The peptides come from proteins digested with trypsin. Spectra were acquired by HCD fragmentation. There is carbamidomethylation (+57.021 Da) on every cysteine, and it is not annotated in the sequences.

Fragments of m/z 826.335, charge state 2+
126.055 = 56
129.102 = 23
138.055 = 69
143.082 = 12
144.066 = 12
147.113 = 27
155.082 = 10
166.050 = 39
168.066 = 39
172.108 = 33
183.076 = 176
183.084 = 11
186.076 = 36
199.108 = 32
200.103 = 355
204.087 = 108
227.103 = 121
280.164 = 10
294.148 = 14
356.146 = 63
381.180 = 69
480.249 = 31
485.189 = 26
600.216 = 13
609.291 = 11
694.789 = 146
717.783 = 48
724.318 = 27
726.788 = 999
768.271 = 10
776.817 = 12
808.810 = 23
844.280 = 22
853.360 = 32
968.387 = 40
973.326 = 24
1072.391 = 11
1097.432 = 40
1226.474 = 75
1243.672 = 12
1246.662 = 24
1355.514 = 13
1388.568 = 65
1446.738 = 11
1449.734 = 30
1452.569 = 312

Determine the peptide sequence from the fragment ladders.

The precursor, m/z 826.335 with charge state 2+, has neutral mass 1650.655 Da.

y series | from C-terminus | start H2O + H+ (19.018):
y1 147.113: +128.095 = K
y2 294.148: +147.035 = M(+15.99)
y3 381.180: +87.032 = S
y4 480.249: +99.069 = V
y5 609.291: +129.042 = E
y6 724.318: +115.027 = D
y7 853.360: +129.042 = E
y8 968.387: +115.027 = D
y9 1097.432: +129.045 = E
y10 1226.474: +129.042 = E
y11 1355.514: +129.040 = E
y12 1452.569: +97.055 = P
Between the last y ion and the whole peptide (MH+): 199.09 = a gap that could be A + Q

Putting the steps together: <199.09>PEEEDEDEVSM(+15.99)K. This is not a full sequence.

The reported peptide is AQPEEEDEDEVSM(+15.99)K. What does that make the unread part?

The gap of 199.09 is AQ, calculated 199.096.
Peptide mass: 1650.657 Da (calculated).

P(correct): 0.99
Fragment ions:
129.10	y1-18
147.11	y1
172.11	a2
183.08	b2-17
199.11	int. PE-28
200.10	b2
227.10	int. PE
294.15	y2
356.15	int. PEE
381.18	y3
480.25	y4
485.19	int. PEEE
600.22	int. PEEED
609.29	y5
694.79	y12-64^2+
717.78	y12-18^2+
724.32	y6
726.79	y12^2+
853.36	y7
968.39	y8
1097.43	y9
1226.47	y10
1355.51	y11
1388.57	y12-64
1452.57	y12